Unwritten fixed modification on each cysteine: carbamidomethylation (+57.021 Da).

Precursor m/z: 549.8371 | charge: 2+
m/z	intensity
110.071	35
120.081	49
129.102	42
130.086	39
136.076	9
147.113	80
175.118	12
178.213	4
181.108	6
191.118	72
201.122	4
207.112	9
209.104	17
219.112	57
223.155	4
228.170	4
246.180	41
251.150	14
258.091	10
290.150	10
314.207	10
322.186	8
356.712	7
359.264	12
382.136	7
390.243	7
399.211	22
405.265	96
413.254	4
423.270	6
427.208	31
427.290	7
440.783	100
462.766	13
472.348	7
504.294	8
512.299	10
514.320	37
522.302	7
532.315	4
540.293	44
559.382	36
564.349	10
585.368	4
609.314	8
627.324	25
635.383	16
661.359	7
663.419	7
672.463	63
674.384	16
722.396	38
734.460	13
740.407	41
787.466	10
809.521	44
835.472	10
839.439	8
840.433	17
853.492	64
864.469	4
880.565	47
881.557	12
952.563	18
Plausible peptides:
* AFAHLSILVK (confidence 0.99)
Calculated monoisotopic mass: 1097.6597 Da
Precursor mass error: -0.1 ppm
Backbone bonds with an ion: 9 of 9
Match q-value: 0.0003
Neutral mass: 1097.660 Da
Order not shown by the fragments: none
Annotated peaks: 440.783 y8++ | 405.265 y7++ | 147.113 y1+ | 191.118 a2+ | 853.492 b8+ | 672.463 y6+ | 219.112 b2+ | 120.081 F immonium | 880.565 y8+ | 540.293 b5+ | 809.521 y7+ | 129.102 y1-H2O+ | 246.180 y2+ | 740.407 b7+ | 130.086 y1-NH3+ | 722.396 b7-H2O+ | 514.320 y9++ | 559.382 y5+ | 110.071 H immonium | 427.208 b4+ | 627.324 b6+ | 399.211 a4+ | 952.563 b9+ | 209.104 int(AH) | 251.150 int(HL) | 359.264 y3+ | 881.557 y8+ M+1 | 290.150 b3+ | 512.299 a5+ | 314.207 int(LSI) | 609.314 b6-H2O+ | 322.186 int(AHL) | 472.348 y4+ | 427.290 int(LSIL) | 181.108 int(AH-CO) | 223.155 int(HL-CO) | 228.170 y2-H2O+ | 201.122 int(LS)

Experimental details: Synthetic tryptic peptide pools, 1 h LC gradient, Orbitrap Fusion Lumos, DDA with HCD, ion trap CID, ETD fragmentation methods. Sample conditions: run type: standard; material: synthetic tryptic peptide pool. Fragmentation used: HCD. These are synthetic peptides, not a digest.